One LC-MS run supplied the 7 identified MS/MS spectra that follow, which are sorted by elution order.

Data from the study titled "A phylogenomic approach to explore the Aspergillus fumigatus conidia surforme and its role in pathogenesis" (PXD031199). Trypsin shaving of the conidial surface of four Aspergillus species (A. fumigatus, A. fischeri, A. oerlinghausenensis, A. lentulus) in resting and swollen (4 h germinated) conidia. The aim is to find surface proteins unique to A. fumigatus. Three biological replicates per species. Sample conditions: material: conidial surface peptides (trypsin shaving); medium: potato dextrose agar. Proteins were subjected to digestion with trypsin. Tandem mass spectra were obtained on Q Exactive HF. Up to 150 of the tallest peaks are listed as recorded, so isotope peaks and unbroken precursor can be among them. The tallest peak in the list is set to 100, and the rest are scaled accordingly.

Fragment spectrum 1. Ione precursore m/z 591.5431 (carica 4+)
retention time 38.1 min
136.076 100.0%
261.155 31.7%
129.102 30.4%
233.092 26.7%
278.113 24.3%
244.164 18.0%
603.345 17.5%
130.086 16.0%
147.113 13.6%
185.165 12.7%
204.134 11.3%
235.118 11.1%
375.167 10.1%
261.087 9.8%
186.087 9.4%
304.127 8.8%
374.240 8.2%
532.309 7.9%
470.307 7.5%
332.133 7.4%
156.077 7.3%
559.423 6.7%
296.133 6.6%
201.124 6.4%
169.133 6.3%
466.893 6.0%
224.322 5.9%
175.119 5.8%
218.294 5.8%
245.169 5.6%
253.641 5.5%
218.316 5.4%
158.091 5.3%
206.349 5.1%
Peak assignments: y1 (147.113), y2 (204.134), y3 (261.155), y4 (374.240), y6 (532.309), y7 (603.345), b2 (278.113), y1-H2O (129.102), y1-NH3 (130.086), b2-NH3 (261.087), internal NA-CO (158.091), internal NA (186.087), internal SI (201.124), internal HGT (296.133), imm. Y (136.076)
First choice: YNAAGGSHVDSIGHGTHVAGTIGGK - probable, 90%
Share of listed intensity explained: 64%
Cleavages seen: 7 of 24
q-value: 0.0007

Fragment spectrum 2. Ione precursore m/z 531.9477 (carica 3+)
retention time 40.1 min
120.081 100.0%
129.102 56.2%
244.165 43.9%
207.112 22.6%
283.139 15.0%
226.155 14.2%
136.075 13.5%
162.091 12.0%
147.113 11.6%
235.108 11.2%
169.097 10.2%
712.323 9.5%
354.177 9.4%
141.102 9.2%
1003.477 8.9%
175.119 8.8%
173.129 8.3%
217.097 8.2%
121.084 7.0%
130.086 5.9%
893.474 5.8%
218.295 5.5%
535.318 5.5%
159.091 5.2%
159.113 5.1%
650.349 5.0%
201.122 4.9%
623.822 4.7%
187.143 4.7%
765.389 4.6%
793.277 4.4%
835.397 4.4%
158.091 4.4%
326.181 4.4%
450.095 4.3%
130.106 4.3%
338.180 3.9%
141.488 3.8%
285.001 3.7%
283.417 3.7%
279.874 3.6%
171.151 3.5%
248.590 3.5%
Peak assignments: y1 (147.113), y2 (244.165), y4 (535.318), y5 (650.349), y6 (765.389), y7 (893.474), y11++ (623.822), b2 (235.108), y1-H2O (129.102), y1-NH3 (130.086), y2-H2O (226.155), b2-H2O (217.097), a2 (207.112), internal PA-CO (141.102), internal PA (169.097), internal SL-CO (173.129), internal SL (201.122), internal PAN (283.139), internal PANA (354.177), imm. F (120.081), imm. Y (136.075), imm. F isotope (121.084), y1-H2O isotope (130.106)
First choice: FSLPANAKDDYKPK - confident, 99%
Share of listed intensity explained: 78%
Cleavages seen: 8 of 13
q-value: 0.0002

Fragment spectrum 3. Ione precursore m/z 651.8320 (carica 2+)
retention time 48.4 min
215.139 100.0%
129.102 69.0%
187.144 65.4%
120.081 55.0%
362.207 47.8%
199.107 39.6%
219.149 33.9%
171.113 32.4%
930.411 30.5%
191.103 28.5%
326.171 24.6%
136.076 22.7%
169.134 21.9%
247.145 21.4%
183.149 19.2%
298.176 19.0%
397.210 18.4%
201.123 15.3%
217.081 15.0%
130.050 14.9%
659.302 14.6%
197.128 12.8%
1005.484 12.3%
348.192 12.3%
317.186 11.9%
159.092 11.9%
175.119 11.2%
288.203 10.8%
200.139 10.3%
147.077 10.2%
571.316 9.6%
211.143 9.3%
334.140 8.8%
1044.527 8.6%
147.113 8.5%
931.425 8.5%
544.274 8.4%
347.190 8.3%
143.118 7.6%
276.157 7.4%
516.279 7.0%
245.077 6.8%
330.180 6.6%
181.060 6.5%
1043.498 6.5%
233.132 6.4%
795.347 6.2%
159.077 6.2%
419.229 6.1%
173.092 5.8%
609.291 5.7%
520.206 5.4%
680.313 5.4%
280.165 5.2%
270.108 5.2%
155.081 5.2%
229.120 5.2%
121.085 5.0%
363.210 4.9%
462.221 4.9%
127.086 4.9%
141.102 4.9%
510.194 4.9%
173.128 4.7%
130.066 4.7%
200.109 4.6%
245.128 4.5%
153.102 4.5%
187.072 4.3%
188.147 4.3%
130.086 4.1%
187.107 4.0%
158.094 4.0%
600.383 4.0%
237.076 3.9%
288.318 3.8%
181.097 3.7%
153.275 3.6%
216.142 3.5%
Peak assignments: y2 (276.157), y3 (347.190), y4 (462.221), y5 (609.291), y6 (680.313), y7 (795.347), y9 (1005.484), b2 (199.107), b3 (298.176), y1-H2O (130.050), y10-NH3++ (544.274), b2-H2O (181.097), b3-H2O (280.165), a2 (171.113), internal PID (326.171), internal DAF (334.140), internal PIDA (397.210), internal PIDAFD (659.302), imm. F (120.081), imm. F isotope (121.085), b2 isotope (200.109)
First choice: TPVPIDAFDAKE - confident, 99%
Share of listed intensity explained: 28%
Cleavages seen: 8 of 11
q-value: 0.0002

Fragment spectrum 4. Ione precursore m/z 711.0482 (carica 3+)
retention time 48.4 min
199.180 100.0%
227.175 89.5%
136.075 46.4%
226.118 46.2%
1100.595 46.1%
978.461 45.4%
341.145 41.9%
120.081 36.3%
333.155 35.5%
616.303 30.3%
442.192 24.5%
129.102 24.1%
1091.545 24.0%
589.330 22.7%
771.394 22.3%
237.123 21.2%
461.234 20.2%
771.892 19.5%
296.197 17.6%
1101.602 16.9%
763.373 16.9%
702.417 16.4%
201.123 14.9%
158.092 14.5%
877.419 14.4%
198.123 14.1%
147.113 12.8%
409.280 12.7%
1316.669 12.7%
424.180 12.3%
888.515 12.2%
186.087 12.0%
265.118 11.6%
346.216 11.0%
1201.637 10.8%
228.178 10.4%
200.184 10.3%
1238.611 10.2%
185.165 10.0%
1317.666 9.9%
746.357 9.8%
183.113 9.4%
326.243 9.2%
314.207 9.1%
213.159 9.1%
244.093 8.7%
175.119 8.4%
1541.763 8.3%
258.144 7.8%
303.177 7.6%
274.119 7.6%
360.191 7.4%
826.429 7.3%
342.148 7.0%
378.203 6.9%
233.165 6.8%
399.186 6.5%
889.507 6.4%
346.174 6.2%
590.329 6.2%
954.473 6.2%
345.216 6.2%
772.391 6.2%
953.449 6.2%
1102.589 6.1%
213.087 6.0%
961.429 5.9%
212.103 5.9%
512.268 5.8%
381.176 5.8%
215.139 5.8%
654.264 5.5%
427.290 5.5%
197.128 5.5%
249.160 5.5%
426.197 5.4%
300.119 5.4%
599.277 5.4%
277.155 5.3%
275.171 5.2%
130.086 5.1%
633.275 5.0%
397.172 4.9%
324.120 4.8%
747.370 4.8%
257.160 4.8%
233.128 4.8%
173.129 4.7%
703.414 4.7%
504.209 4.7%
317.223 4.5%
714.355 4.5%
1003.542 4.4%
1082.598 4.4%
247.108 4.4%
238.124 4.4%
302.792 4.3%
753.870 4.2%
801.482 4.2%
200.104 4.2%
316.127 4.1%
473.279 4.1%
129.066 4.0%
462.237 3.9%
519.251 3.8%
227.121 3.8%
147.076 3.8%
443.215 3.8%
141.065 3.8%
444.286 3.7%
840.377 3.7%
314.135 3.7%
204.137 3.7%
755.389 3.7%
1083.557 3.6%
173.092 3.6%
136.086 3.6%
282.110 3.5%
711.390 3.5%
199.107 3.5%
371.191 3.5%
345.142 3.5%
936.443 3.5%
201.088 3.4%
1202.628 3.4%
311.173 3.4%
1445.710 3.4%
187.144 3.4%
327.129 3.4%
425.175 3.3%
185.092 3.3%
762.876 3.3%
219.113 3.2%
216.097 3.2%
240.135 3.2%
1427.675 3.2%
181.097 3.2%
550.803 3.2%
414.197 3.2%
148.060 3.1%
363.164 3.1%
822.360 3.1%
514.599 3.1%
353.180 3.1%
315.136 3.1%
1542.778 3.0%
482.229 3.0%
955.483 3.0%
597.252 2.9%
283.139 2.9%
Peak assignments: y1 (147.113), y2 (275.171), y4 (461.234), y5 (589.330), y6 (702.417), y7 (801.482), y8 (888.515), y9 (1003.542), y10 (1100.595), y10++ (550.803), y11 (1201.637), y12 (1316.669), y14++ (771.394), b2 (227.175), b3 (326.243), b4 (427.290), y1-H2O (129.102), y1-NH3 (130.086), y2-H2O (257.160), y2-NH3 (258.144), y13-NH3++ (714.355), y14-NH3++ (762.876), b4-H2O (409.280), a2 (199.180), internal PDS-H2O (282.110), internal LVT-H2O (296.197), internal PDS (300.119), internal DTP (314.135), internal LVT (314.207), internal QDT-H2O (327.129), internal PQD (341.145), internal QDT (345.142), internal PDSV (399.186), internal PQDT (442.192), internal YPQD (504.209), internal PDSVI (512.268), imm. Y (136.075), a2 isotope (200.184), b2 isotope (228.178), internal PQD isotope (342.148), y4 isotope (462.237), y5 isotope (590.329), y6 isotope (703.414), y14++ isotope (771.892), y14++ 2nd isotope (772.391), y10 isotope (1101.602), y12 isotope (1317.666)
First choice: ILVTYPQDTPDSVIKDAQK - confident, 99%
Share of listed intensity explained: 48%
Cleavages seen: 15 of 18
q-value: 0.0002

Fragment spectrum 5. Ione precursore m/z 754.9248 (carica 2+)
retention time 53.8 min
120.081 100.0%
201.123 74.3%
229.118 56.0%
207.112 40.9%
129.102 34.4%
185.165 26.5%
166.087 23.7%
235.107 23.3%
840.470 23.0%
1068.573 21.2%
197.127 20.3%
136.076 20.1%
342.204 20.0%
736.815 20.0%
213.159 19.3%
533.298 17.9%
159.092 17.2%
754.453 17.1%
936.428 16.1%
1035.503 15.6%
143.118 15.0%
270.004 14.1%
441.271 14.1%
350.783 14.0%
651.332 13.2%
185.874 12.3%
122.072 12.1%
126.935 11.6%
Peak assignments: y5 (533.298), y8 (840.470), y10 (1068.573), b2 (229.118), b3 (342.204), b4 (441.271), a2 (201.123)
First choice: DILVLDGHIIGTSR - probable, 85%
Share of listed intensity explained: 32%
Cleavages seen: 5 of 13
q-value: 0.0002

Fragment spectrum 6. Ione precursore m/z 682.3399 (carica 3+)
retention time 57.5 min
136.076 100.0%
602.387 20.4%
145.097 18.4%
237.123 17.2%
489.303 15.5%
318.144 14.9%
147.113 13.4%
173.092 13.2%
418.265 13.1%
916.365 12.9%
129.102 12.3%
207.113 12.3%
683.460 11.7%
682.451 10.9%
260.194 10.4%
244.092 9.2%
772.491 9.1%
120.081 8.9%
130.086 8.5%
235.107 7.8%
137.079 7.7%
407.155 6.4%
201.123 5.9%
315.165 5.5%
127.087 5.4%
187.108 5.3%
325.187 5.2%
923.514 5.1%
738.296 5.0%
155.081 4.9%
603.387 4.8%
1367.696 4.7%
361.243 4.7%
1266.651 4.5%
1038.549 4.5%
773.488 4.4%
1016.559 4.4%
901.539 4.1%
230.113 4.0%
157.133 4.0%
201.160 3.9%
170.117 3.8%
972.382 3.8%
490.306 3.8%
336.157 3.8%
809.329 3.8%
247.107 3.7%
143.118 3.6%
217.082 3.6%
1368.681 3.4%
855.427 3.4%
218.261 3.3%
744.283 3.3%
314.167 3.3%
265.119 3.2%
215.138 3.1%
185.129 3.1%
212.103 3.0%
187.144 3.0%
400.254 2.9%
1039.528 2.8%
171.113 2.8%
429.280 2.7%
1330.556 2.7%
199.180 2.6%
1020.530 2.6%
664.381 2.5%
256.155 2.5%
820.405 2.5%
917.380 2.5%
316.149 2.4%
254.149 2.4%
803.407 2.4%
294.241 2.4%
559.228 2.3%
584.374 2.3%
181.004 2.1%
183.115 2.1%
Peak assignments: y1 (147.113), y2 (260.194), y3 (361.243), y4 (418.265), y5 (489.303), y6 (602.387), y8 (772.491), y9 (901.539), y10 (1016.559), y12 (1266.651), y13 (1367.696), y17++ (855.427), b2 (173.092), b3 (336.157), b9 (916.365), b13 (1330.556), y1-H2O (129.102), y1-NH3 (130.086), y4-H2O (400.254), y4-NH3++ (201.123), y6-H2O (584.374), b2-H2O (155.081), b3-H2O (318.144), a2 (145.097), internal GI-CO (143.118), internal LA-CO (157.133), internal GI (171.113), internal LA (185.129), internal TL-CO (187.144), internal YA-CO (207.113), internal AGT-H2O (212.103), internal TL (215.138), internal AGT (230.113), internal YA (235.107), internal TY-CO (237.123), internal AGD (244.092), internal TY-H2O (247.107), internal TY (265.119), internal DVT (316.149), internal YAGD (407.155), imm. Y (136.076), imm. Y isotope (137.079), y5 isotope (490.306), y6 isotope (603.387), y8 isotope (773.488)
First choice: ATYAGDVTDIDEGILAGTLK plus a sodium ion in place of a proton (+21.982 Da), site not determined - probable, 90%

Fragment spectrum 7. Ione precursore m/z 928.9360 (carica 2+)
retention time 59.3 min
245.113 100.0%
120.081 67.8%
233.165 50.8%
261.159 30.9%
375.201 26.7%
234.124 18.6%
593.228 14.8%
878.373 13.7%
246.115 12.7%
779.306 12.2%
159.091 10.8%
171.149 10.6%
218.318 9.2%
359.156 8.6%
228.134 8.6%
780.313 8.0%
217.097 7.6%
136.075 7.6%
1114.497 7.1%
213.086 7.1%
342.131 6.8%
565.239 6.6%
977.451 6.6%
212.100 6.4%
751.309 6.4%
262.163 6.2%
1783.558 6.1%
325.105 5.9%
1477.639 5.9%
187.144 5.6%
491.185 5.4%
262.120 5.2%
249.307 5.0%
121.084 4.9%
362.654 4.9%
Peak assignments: y2 (245.113), y3 (359.156), b2 (261.159), b3 (375.201), b9 (1114.497), y3-NH3 (342.131), a2 (233.165), internal NP (212.100), internal PD (213.086), internal LN (228.134), internal NF-CO (234.124), internal NF (262.120), internal PDENH (593.228), internal PDENHW (779.306), imm. F (120.081), imm. W (159.091), imm. F isotope (121.084), y2 isotope (246.115), b2 isotope (262.163), internal PDENHW isotope (780.313)
First choice: FLNFPDENHWVVNPE - probable, 90%
Share of listed intensity explained: 79%
Cleavages seen: 5 of 14
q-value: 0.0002